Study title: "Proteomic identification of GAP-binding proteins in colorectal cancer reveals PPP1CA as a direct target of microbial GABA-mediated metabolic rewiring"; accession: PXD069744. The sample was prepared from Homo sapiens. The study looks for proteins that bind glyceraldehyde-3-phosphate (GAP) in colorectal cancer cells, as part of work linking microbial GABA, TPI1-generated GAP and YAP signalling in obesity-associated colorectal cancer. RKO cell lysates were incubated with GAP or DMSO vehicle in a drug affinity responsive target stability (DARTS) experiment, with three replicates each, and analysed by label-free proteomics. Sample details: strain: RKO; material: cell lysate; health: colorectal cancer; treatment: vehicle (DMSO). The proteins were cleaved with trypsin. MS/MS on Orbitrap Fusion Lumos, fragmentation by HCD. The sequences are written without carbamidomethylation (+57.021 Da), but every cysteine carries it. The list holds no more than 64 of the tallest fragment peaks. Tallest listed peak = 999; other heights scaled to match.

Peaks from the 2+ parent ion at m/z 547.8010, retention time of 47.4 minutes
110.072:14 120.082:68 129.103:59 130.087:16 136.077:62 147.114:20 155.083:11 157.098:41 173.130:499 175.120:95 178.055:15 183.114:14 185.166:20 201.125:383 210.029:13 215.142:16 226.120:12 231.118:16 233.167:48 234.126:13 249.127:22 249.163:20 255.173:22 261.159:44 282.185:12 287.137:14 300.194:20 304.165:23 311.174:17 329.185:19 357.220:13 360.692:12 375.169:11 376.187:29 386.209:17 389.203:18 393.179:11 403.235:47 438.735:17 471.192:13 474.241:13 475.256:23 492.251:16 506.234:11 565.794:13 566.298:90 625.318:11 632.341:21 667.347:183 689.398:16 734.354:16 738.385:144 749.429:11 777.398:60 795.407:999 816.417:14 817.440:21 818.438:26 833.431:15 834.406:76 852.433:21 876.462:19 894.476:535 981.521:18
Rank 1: SLVGATYVER
Est. probability: 0.99
Modified residues: none | Elemental formula: C48H79N13O16 | Precursor error: +9.7 ppm | Explained intensity: 81% | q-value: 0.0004 | Taxon: Homo sapiens | Observed mass: 1093.587 Da
Explained peaks: 795.407 is y7; 894.476 is y8; 173.130 is a2; 201.125 is b2; 667.347 is y5; 738.385 is y6; 175.120 is y1; 566.298 is y4; 136.077 is imm Y; 777.398 is y7-H2O; 129.103 is int VG-CO; 403.235 is y3; 157.098 is int VG; 304.165 is y2; 300.194 is b3; 329.185 is int VGAT; 876.462 is y8-H2O; 389.203 is y7-H2O 2+; 438.735 is y8-H2O 2+; 386.209 is y3-NH3; 183.114 is b2-H2O; 287.137 is y2-NH3; 357.220 is b4; 360.692 is y6-H2O 2+; 282.185 is b3-H2O; 393.179 is int GATY